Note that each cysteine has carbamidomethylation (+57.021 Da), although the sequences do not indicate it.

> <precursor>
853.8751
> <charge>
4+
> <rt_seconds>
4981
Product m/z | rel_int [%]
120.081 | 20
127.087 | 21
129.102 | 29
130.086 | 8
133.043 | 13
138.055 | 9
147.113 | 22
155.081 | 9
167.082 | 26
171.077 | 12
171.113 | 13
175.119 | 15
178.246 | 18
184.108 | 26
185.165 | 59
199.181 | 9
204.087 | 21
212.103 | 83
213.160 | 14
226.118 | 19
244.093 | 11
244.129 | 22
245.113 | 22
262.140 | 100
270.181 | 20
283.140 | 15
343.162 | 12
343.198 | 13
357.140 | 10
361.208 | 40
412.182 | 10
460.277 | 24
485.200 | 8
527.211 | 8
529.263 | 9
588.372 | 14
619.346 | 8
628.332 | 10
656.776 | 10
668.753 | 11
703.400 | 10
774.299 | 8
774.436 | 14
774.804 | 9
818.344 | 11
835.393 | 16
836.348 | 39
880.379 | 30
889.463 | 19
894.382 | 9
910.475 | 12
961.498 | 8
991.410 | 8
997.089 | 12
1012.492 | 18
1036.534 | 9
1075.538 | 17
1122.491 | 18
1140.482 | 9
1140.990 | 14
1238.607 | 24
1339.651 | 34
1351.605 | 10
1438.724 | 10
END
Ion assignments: y1 +K 147.113; y2 +D 262.140; y3 +V 361.208; y4 +V 460.277; y5 +K 588.372; y6 +D 703.400; y7 +A 774.436; y8 +D 889.463; y9 +F 1036.534; y27+++ 997.089; b2 +LV 213.160; b17++ 880.379; y1-H2O 129.102; y1-NH3 130.086; y2-H2O 244.129; y2-NH3 245.113; y3-H2O 343.198; a2 185.165; internal-PGQ 283.140; internal-PGQE 412.182; internal-PGQED 527.211; F immonium 120.081; C(cam) immonium 133.043
Top hit: LVPNPGQEDADRDGVGDVCQDDFDADKVVDK with an aluminium ion in place of three protons (+23.958 Da) (unlocalised) 40%
Observed mass: 3411.471 Da

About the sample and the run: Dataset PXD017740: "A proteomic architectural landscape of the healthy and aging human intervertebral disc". Organism: Homo sapiens. Recorded for this sample: material: intervertebral disc; extract: 4M guanidine hydrochloride extract, tryptic peptides; fraction: high pH reversed-phase fraction 2. The protease used was trypsin. Fragmentation: HCD; instrument: Orbitrap Fusion Lumos.